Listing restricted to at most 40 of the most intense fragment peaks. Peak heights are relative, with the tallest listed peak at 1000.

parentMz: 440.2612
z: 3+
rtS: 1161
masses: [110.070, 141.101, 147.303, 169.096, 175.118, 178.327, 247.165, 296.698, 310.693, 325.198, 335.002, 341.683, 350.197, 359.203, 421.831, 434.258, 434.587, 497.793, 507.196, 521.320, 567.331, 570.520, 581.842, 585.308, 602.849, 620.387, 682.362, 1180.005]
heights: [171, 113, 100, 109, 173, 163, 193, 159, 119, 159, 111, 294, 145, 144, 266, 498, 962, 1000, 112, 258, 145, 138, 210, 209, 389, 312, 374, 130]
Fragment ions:
175.118  y(1)
359.203  y(3)
350.197  y(6) 2+
497.793  y(9) 2+
169.096  b(2)
325.198  b(3)
521.320  b(5)
620.387  b(6)
310.693  b(6) 2+
585.308  y(5)-NH3
682.362  y(6)-NH3
341.683  y(6)-NH3 2+
567.331  y(10)-NH3 2+
602.849  y(11)-NH3 2+
141.101  a(2)
434.258  prec-H2O 3+
434.587  prec-NH3 3+
Peptide: PARPVVPSRPSR
Est. probability: 99%
Molecular formula: C57H99N21O15
Calculated mass: 1317.7630 Da
Explained intensity: 76%
Bond coverage: 6 of 11
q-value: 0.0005
Neutral mass: 1317.762 Da

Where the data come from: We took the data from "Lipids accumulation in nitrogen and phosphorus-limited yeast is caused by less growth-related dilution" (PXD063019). Species listed for the study: Yarrowia lipolytica and Rhodotorula toruloides. Cryomilled cells lysed in SDS, reduced, NEM-alkylated, methanol-chloroform precipitated, UPS2 spiked, LysC/trypsin digested, medium-pH reverse-phase fractionated into 24 fractions; label-free DDA on nLC-1200 with Orbitrap Fusion Lumos, 90-min gradient. The sample: strain: IFO0880; material: cells; method: label-free data-dependent acquisition, Orbitrap Fusion Lumos. Peptides were produced with trypsin as the protease. Fragmentation used: HCD.